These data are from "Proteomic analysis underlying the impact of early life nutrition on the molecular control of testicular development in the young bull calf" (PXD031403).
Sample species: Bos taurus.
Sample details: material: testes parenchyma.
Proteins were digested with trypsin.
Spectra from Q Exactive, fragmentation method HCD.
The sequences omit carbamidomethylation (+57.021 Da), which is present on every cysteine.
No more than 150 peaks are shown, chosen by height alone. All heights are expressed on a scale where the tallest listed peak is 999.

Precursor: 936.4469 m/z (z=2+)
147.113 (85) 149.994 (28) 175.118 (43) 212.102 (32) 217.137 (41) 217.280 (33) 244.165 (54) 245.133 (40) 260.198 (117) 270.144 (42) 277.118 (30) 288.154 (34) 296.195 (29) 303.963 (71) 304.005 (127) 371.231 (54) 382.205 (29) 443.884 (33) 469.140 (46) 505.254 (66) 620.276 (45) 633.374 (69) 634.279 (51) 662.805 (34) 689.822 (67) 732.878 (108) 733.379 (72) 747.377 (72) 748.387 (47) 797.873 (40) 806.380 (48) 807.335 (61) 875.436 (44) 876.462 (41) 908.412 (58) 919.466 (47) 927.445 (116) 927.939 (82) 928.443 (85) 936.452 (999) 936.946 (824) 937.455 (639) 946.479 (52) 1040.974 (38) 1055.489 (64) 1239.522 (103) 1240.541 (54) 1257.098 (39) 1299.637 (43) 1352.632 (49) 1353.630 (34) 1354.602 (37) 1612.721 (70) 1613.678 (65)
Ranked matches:
* EYDAGRDGFIDLMELK: highly likely
PTMs: none; Elemental formula: C82H126N20O28S; Calculated mass: 1870.8771 Da; Error: +1.1 ppm; Bonds covered: 6 of 15; Protein: EF-hand domain-containing protein D2 (EFHD2, A5D7A0); Location: 105-120; Organism: Bos taurus; Precursor neutral mass: 1870.879 Da
Fragment matches:
* 936.452 = p 2+
* 936.946 = p 2+ isotope
* 937.455 = p 2+ 2nd isotope
* 260.198 = y2
* 927.445 = p-H2O 2+
* 732.878 = y13 2+
* 1239.522 = b11
* 147.113 = y1
* 928.443 = p-H2O 2+ 2nd isotope
* 927.939 = p-H2O 2+ isotope
* 733.379 = y13 2+ isotope
* 1612.721 = b14
* 633.374 = y5
* 807.335 = b7
* 371.231 = y3-H2O
* 1352.632 = b12
* 620.276 = b11 2+
* 1353.630 = b12 isotope